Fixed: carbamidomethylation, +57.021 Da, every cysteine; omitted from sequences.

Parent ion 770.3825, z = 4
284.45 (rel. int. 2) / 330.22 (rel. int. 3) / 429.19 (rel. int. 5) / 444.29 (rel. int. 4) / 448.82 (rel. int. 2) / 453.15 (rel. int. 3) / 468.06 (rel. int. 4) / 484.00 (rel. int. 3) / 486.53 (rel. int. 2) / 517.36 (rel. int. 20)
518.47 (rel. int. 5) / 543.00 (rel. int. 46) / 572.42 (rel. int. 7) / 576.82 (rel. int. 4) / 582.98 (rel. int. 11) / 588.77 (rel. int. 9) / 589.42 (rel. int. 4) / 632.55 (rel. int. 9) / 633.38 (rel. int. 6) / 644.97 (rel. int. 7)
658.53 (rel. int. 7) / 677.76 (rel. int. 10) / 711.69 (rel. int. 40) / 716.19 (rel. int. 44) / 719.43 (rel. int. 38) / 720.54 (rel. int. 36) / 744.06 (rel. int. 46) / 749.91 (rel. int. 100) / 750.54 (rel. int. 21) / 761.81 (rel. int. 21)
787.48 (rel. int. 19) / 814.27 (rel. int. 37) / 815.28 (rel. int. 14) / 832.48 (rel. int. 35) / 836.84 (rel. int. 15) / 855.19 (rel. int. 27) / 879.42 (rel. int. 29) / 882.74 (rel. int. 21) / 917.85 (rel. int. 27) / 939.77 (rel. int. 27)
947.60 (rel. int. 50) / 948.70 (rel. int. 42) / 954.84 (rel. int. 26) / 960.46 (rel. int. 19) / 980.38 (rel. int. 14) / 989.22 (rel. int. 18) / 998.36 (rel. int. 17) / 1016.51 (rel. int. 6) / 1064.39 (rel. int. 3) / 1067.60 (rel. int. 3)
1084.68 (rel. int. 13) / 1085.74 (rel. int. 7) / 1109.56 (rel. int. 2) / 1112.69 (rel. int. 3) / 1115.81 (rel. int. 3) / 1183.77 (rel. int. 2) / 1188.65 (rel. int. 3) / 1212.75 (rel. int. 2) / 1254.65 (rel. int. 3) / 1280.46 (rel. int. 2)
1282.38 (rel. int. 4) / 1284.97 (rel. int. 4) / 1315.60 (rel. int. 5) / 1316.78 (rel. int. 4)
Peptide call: SLQDKLENSNGEHTAVATVHDISDTIQR, probability 0.99
PTMs: none | Calculated mass: 3077.5014 Da | Matched intensity: 59% | Bonds covered: 12 of 27
Identified fragments: y(4) at 517.36; y(6) at 719.43; y(7) at 832.48; y(8) at 947.60; y(9) at 1084.68; y(10) at 1183.77; y(15)++ at 814.27; y(16)++ at 882.74; y(16)+++ at 588.77; y(23)+++ at 836.84; y(24)+++ at 879.42; y(25)+++ at 917.85; y(26)+++ at 960.46; b(4) at 444.29; b(5) at 572.42; b(12) at 1315.60; b(12)++ at 658.53; b(20)+++ at 711.69; b(21)+++ at 749.91; b(22)+++ at 787.48; y(22)-H2O++ at 1188.65; b(18)-H2O++ at 939.77; b(19)-H2O++ at 989.22; y(9)++ or y(15)+++ at 543.00; y(4) isotope at 518.47; y(9) isotope at 1085.74; b(12) isotope at 1316.78

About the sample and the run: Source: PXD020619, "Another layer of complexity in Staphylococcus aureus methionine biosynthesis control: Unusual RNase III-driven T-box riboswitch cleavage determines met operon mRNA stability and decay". Sample species: Staphylococcus aureus subsp. aureus str. Newman. Sample conditions: strain: Newman; material: cells; medium: chemically defined medium without methionine; treatment: methionine addition after methionine deprivation; dose: 10 mM methionine. Proteolysis was carried out with trypsin. Fragments were measured at unit resolution, so match them within 0.5 m/z.